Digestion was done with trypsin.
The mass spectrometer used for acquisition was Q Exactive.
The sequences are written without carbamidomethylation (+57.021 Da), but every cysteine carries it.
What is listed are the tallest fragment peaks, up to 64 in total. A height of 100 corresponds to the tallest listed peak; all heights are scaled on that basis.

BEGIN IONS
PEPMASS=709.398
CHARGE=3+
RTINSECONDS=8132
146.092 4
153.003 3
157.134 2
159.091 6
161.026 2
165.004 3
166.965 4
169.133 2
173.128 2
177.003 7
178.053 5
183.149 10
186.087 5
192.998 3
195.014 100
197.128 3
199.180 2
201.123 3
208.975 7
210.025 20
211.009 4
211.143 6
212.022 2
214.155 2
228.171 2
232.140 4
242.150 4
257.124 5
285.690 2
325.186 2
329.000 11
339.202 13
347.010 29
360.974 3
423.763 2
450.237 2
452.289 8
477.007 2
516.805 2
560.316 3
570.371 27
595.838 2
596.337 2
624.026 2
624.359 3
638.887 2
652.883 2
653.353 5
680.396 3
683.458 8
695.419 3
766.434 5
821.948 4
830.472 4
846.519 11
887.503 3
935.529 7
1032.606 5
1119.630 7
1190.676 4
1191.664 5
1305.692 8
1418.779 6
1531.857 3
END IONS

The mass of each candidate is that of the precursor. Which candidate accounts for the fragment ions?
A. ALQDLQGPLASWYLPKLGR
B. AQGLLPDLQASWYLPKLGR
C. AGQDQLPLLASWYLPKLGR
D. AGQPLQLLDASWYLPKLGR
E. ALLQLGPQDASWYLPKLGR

D
Tally of matched b and y ions: 12 for A, 14 for B, 14 for C, 20 for D and 14 for E.

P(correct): 0.99
Matched peaks: y2 = 232.140, y5 = 570.371, y5(2+) = 285.690, y6 = 683.458, y7 = 846.519, y7(2+) = 423.763, y8 = 1032.606, y8(2+) = 516.805, y9 = 1119.630, y9(2+) = 560.316, y10 = 1190.676, y10(2+) = 595.838, y11 = 1305.692, y11(2+) = 653.353, y12 = 1418.779, y13 = 1531.857, y13(2+) = 766.434, y14(2+) = 830.472, y16(2+) = 935.529, y16(3+) = 624.026, b3 = 257.124, y14-17(2+) = 821.948, b5-17 = 450.237, QPL internal = 339.202, PLQL internal = 452.289, PLQLLD internal = 680.396, imm. W = 159.091, y10(2+)+i = 596.337, y16(3+)+i = 624.359